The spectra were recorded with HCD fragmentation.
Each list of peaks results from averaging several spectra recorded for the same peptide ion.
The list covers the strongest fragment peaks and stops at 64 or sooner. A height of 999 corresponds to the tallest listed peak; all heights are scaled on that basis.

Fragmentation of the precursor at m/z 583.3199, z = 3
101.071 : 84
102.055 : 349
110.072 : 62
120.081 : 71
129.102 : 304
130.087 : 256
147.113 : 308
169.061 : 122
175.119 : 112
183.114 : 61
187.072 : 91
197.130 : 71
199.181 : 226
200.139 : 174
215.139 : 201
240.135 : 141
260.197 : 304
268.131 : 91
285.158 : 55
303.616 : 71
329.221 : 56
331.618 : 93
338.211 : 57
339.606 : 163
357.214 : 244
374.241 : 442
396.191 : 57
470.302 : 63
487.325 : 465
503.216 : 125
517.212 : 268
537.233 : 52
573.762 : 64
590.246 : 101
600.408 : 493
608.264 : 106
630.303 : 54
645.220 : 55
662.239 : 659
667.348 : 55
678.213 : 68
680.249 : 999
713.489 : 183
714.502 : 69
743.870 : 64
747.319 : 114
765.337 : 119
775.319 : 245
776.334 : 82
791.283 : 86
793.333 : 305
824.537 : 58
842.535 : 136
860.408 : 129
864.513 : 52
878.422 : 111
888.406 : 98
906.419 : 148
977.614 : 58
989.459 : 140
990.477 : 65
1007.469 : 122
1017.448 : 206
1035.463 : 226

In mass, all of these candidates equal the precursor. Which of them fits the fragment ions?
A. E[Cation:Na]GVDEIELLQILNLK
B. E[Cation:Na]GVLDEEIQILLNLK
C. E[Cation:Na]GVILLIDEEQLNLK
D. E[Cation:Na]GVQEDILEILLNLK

Answer: D
Matches among the b and y ions: 5 for A, 7 for B, 4 for C and 11 for D.

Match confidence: 99%
Labelled peaks: 101.071 imm Q; 102.055 imm E; 129.102 y1-H2O; 130.087 y1-NH3; 147.113 y1; 260.197 y2; 285.158 internal GVQ; 357.214 y3-NH3; 374.241 y3; 470.302 y4-NH3; 487.325 y4; 600.408 y5; 662.239 b6-H2O; 680.249 b6; 713.489 y6; 714.502 y6 M+1; 765.337 a7; 775.319 b7-H2O; 776.334 b7-H2O M+1; 793.333 b7; 842.535 y7; 878.422 a8; 888.406 b8-H2O; 906.419 b8; 1007.469 a9; 1017.448 b9-H2O; 1035.463 b9